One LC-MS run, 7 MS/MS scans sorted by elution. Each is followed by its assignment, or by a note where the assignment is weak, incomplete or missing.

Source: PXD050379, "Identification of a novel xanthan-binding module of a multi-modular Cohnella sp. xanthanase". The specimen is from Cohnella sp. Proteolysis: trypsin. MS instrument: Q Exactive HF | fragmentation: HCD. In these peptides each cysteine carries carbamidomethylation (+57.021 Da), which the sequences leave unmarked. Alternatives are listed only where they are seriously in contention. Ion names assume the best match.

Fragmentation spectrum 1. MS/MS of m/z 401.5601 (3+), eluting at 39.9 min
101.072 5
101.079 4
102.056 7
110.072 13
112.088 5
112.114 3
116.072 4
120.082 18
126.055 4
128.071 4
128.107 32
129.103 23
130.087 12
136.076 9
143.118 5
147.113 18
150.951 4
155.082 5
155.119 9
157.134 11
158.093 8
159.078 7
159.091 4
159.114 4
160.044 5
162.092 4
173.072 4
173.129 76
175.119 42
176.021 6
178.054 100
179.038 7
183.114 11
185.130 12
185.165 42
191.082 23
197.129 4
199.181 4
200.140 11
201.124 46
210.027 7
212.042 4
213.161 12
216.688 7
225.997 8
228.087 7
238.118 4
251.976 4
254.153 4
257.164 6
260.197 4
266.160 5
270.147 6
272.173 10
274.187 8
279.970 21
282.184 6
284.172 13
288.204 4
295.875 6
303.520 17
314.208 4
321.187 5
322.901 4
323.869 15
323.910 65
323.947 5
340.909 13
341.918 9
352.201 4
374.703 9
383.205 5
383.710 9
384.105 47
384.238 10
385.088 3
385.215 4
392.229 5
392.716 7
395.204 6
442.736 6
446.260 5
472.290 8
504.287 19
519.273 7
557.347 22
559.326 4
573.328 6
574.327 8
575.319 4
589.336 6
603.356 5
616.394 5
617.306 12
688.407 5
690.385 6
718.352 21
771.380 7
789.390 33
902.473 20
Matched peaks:
147.113	y(1)
284.172	y(2)
617.306	y(5)
718.352	y(6)
789.390	y(7)
902.473	y(8)
201.124	b(2)
129.103	y(1)-H2O
130.087	y(1)-NH3
266.160	y(2)-H2O
395.204	y(3)-H2O
771.380	y(7)-H2O
442.736	y(8)-H2O++
183.114	b(2)-H2O
282.184	b(3)-H2O
519.273	b(10)-H2O++
173.129	a(2)
314.208	internal TVI
102.056	E immonium
110.072	H immonium
120.082	F immonium
What it could be:
  VTVIATGFEHK selected as M+1 - 0.99
Share of listed intensity explained: 30%
Cleavages seen: 7 of 10
Order taken from the database: V1-T2, G7-E9

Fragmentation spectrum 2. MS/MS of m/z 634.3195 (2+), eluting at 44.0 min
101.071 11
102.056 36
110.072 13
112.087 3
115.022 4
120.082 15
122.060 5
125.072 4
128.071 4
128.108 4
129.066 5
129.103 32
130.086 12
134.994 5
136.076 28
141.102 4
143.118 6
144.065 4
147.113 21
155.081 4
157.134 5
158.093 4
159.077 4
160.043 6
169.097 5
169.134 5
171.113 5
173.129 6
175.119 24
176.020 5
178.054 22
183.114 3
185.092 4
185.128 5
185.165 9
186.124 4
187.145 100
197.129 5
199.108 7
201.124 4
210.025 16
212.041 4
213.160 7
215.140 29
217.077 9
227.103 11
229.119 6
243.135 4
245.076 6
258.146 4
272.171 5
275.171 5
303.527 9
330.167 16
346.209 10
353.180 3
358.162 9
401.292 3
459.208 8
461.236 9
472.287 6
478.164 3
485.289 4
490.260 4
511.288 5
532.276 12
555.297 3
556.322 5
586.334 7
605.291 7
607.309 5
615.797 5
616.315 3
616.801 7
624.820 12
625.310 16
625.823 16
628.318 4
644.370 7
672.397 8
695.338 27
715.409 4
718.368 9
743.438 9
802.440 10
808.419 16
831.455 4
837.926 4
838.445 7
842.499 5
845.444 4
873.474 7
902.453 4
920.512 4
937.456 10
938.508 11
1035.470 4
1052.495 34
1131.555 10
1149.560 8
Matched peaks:
147.113	y(1)
275.171	y(2)
346.209	y(3)
461.236	y(4)
532.276	y(5)
695.338	y(6)
808.419	y(7)
937.456	y(8)
1052.495	y(9)
215.140	b(2)
330.167	b(3)
459.208	b(4)
129.103	y(1)-H2O
130.086	y(1)-NH3
258.146	y(2)-NH3
1035.470	y(9)-NH3
197.129	b(2)-H2O
187.145	a(2)
624.820	precursor-H2O++
625.310	precursor-NH3++
358.162	internal LDE
101.071	Q immonium
102.056	E immonium
136.076	Y immonium
What it could be:
  TLDELYADAQK selected as M+1 - 0.99
Share of listed intensity explained: 49%
Cleavages seen: 9 of 10
Order taken from the database: T1-L2

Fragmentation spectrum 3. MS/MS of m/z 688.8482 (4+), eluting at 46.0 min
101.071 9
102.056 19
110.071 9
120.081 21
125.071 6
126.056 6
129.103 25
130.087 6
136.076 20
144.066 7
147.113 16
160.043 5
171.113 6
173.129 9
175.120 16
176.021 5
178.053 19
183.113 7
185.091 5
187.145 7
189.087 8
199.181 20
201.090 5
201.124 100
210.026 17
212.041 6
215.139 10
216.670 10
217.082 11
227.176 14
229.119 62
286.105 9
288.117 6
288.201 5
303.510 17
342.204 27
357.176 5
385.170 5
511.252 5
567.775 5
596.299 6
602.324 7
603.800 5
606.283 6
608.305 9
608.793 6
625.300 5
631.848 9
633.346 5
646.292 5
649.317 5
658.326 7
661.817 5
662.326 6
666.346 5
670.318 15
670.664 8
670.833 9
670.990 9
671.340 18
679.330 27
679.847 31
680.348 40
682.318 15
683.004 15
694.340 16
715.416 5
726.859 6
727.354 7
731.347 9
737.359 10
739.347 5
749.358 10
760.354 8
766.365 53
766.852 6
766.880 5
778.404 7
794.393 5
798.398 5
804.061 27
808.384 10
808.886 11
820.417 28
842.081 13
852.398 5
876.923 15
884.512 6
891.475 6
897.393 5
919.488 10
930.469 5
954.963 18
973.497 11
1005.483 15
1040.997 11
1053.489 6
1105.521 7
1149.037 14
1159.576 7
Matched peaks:
175.120	y(1)
288.201	y(2)
820.417	y(7)
919.488	y(8)
608.793	y(10)++
658.326	y(11)++
726.859	y(12)++
808.384	y(13)++
876.923	y(14)++
954.963	y(16)++
1005.483	y(17)++
670.664	y(17)+++
1040.997	y(18)++
694.340	y(18)+++
1105.521	y(19)++
737.359	y(19)+++
1149.037	y(20)++
766.365	y(20)+++
804.061	y(21)+++
229.119	b(2)
342.204	b(3)
649.317	y(11)-H2O++
201.124	a(2)
189.087	internal ST
199.181	internal IL-CO
217.082	internal SE
227.176	internal IL
101.071	Q immonium
102.056	E immonium
110.071	H immonium
136.076	Y immonium
727.354	y(12)++ isotope
808.886	y(13)++ isotope
What it could be:
  DILLSEATGVHYHVCHVSTEQSIR selected as M+1 - 0.99
Share of listed intensity explained: 49%
Cleavages seen: 16 of 23
Order taken from the database: D1-I2, G9-V10, C15-H16, S18-S22

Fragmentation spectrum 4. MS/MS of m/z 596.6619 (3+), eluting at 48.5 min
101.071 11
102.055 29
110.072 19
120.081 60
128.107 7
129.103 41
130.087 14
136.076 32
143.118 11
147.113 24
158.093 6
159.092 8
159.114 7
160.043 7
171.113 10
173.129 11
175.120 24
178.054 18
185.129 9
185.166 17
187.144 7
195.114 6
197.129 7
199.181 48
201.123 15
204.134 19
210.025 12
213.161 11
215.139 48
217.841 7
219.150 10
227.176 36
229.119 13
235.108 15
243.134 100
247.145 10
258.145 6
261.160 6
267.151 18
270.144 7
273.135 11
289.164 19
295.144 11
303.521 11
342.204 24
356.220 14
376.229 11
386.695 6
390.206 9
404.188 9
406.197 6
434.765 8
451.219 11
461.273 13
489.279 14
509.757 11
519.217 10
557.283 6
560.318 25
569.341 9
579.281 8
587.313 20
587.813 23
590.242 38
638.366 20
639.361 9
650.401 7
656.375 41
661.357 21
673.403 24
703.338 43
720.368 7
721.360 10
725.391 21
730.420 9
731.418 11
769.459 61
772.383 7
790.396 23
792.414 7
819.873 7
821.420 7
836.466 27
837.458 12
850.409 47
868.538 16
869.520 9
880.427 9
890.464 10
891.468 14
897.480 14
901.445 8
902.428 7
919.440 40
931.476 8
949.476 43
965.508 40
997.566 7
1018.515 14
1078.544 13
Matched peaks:
147.113	y(1)
204.134	y(2)
461.273	y(4)
661.357	y(6)
790.396	y(7)
919.440	y(8)
1018.515	y(9)
509.757	y(9)++
836.466	y(15)++
569.341	b(5)
656.375	b(6)
769.459	b(7)
868.538	b(8)
434.765	b(8)++
997.566	b(9)
792.414	b(14)++
129.103	y(1)-H2O
130.087	y(1)-NH3
772.383	y(7)-H2O
386.695	y(7)-H2O++
451.219	y(8)-H2O++
638.366	b(6)-H2O
376.229	b(7)-H2O++
342.204	internal IVE
102.055	E immonium
What it could be:
  DRIAISIVEEAEKEGK selected as M+1 - 0.95
Share of listed intensity explained: 29%
Cleavages seen: 10 of 15
Order taken from the database: R2-I5, A11-E12, K13-E14

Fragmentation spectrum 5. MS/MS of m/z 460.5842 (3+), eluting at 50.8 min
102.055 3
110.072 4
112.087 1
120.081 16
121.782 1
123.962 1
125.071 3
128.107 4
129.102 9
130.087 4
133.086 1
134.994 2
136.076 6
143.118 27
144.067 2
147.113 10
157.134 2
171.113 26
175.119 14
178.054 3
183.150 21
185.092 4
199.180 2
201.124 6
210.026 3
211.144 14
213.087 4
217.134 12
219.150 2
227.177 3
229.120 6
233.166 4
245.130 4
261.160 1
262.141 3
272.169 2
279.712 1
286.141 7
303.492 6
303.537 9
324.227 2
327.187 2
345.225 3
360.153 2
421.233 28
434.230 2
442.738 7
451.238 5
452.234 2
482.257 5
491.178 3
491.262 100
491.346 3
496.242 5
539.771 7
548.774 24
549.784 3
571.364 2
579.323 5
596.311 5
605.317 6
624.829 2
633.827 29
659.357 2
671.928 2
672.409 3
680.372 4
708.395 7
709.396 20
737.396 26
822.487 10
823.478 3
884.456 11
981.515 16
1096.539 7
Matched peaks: no ion series assigned
What it could be: not identified

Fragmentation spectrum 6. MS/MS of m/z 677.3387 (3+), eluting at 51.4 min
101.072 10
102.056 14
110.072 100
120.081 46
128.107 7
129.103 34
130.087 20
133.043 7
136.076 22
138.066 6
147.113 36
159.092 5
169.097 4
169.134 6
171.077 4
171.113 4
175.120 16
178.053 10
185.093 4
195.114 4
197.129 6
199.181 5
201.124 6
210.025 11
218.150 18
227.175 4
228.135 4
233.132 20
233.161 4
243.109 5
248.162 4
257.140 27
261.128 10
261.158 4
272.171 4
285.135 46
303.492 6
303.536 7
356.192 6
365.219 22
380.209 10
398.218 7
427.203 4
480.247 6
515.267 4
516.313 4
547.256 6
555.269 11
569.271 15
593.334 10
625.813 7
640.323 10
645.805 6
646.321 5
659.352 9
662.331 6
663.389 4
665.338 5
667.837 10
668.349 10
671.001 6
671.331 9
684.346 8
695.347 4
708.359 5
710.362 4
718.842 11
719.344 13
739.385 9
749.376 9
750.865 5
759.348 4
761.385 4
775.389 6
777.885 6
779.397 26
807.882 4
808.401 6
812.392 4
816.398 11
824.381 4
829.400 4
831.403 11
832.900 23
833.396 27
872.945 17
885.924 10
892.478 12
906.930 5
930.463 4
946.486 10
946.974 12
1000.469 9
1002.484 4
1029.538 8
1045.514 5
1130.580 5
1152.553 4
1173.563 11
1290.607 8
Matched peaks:
147.113	y(1)
218.150	y(2)
365.219	y(3)
480.247	y(4)
593.334	y(5)
708.359	y(6)
779.397	y(7)
892.478	y(8)
1029.538	y(9)
515.267	y(9)++
1130.580	y(10)
1290.607	y(11)
645.805	y(11)++
695.347	y(12)++
816.398	y(14)++
872.945	y(15)++
946.486	y(16)++
285.135	b(2)
398.218	b(3)
640.323	b(5)
739.385	b(6)
1000.469	b(8)
569.271	b(9)++
625.813	b(10)++
718.842	b(12)++
775.389	b(13)++
832.900	b(14)++
129.103	y(1)-H2O
130.087	y(1)-NH3
201.124	y(2)-NH3
761.385	y(7)-H2O
750.865	y(13)-NH3++
807.882	y(14)-NH3++
380.209	b(3)-H2O
824.381	b(14)-NH3++
257.140	a(2)
671.001	precursor-H2O+++
671.331	precursor-NH3+++
228.135	internal LN
243.109	internal NQ
261.158	internal FL
356.192	internal LNQ
101.072	Q immonium
110.072	H immonium
120.081	F immonium
133.043	C(cam) immonium
719.344	b(12)++ isotope
833.396	b(14)++ isotope
What it could be:
  HFLNQVCTHIADIDFAK selected as M+1 - 0.99
Share of listed intensity explained: 65%
Cleavages seen: 15 of 16
Order taken from the database: N4-Q5

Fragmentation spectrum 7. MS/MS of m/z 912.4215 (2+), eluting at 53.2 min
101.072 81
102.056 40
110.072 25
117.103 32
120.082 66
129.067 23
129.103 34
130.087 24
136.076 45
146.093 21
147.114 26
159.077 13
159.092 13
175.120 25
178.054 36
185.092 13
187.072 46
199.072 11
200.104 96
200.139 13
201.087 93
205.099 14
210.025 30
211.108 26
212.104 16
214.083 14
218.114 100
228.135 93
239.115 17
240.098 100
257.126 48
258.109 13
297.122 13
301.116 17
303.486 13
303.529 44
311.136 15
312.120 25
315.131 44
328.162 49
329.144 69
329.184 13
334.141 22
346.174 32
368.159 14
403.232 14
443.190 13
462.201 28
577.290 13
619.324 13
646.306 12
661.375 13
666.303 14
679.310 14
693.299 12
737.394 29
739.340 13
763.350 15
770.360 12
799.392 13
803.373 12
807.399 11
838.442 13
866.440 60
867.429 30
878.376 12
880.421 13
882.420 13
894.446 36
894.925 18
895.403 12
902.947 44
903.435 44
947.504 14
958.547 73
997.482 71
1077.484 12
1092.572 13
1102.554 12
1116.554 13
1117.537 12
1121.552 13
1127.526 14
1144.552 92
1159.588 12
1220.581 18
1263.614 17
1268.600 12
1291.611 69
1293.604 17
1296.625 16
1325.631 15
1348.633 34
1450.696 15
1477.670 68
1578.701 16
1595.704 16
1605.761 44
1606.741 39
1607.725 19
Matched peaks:
218.114	y(2)
346.174	y(3)
679.310	y(6)
1595.704	y(14)
228.135	b(2)
329.184	b(3)
737.394	b(7)
866.440	b(8)
997.482	b(9)
1144.552	b(10)
1291.611	b(11)
646.306	b(11)++
1348.633	b(12)
1477.670	b(13)
739.340	b(13)++
1605.761	b(14)
803.373	b(14)++
200.104	y(2)-H2O
201.087	y(2)-NH3
328.162	y(3)-H2O
329.144	y(3)-NH3
1578.701	y(14)-NH3
211.108	b(2)-NH3
1127.526	b(10)-NH3
666.303	b(12)-NH3++
200.139	a(2)
838.442	a(8)
1116.554	a(10)
297.122	internal GEQ-H2O
315.131	internal GEQ
334.141	internal FGE
443.190	internal GEQQ
462.201	internal FGEQ
101.072	Q immonium
102.056	E immonium
110.072	H immonium
120.082	F immonium
What it could be:
  VQTALAH[Oxidation]EMFFGEQQA selected as M+1 - 0.90
Share of listed intensity explained: 52%
Cleavages seen: 10 of 15
Order taken from the database: V1-Q2, A4-H7, Q15-A16